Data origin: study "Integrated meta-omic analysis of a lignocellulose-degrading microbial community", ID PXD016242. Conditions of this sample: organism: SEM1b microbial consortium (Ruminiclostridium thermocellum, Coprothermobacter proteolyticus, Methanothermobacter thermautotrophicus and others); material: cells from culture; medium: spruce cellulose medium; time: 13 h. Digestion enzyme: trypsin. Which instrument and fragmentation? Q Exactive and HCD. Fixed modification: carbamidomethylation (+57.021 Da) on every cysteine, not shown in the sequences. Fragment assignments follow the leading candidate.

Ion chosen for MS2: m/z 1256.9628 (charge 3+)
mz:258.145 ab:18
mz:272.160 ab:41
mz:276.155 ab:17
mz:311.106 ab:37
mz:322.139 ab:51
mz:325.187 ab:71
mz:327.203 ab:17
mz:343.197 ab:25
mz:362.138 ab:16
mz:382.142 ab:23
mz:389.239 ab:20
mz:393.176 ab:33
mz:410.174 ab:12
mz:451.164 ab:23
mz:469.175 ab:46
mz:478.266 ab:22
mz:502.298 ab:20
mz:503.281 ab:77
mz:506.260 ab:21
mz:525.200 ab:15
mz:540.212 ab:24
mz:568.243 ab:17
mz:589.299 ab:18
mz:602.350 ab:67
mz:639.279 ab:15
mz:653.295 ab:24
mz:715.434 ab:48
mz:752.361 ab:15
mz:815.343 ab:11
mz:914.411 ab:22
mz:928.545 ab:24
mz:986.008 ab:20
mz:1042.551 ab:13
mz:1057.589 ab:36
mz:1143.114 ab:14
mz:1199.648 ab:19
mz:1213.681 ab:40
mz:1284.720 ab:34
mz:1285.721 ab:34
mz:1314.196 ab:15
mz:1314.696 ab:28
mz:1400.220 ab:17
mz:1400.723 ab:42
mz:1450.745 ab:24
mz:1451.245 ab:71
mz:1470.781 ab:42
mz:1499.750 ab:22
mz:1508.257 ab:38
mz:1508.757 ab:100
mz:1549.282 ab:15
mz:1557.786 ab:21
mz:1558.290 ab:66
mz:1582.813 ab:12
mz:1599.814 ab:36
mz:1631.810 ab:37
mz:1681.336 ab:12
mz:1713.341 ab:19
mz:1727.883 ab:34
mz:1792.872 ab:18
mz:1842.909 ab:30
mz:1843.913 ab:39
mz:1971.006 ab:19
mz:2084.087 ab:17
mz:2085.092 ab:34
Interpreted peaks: 276.155 is y2, 389.239 is y3, 503.281 is y4, 602.350 is y5, 715.434 is y6, 928.545 is y8, 1057.589 is y9, 1792.872 is y34²⁺, 272.160 is b3, 343.197 is b4, 506.260 is b5, 258.145 is y2-H2O, 1499.750 is y14-NH3, 1842.909 is y18-H2O, 1971.006 is y19-H2O, 986.008 is y19-H2O²⁺, 2084.087 is y20-H2O, 1042.551 is y20-H2O²⁺, 1199.648 is y23-NH3²⁺, 1314.196 is y25-H2O²⁺, 1400.220 is y27-H2O²⁺, 1450.745 is y28-H2O²⁺, 1508.257 is y29-H2O²⁺, 1508.757 is y29-NH3²⁺, 1557.786 is y30-H2O²⁺, 1558.290 is y30-NH3²⁺, 325.187 is b4-H2O, 478.266 is a5, 322.139 is int. SAY, 327.203 is int. NVI, 1314.696 is y25-H2O²⁺ isotope, 1400.723 is y27-H2O²⁺ isotope, 1451.245 is y28-H2O²⁺ isotope, 1843.913 is y18-H2O isotope, 2085.092 is y20-H2O isotope
ID: AISAYMVDTGDTELTVLKSGAEGSSEVENVIVNLQ(deam)K
Est. probability: 0.90
Modifications: deamidation on Q35
Molecular formula: C161H266N40O61S
Precursor error: +0.1 ppm
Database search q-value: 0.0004
From protein: Prepilin-type N-terminal cleavage/methylation domain-containing protein (Cthe_1104, A3DEF7)
Residues: 56-91
Species: Acetivibrio thermocellus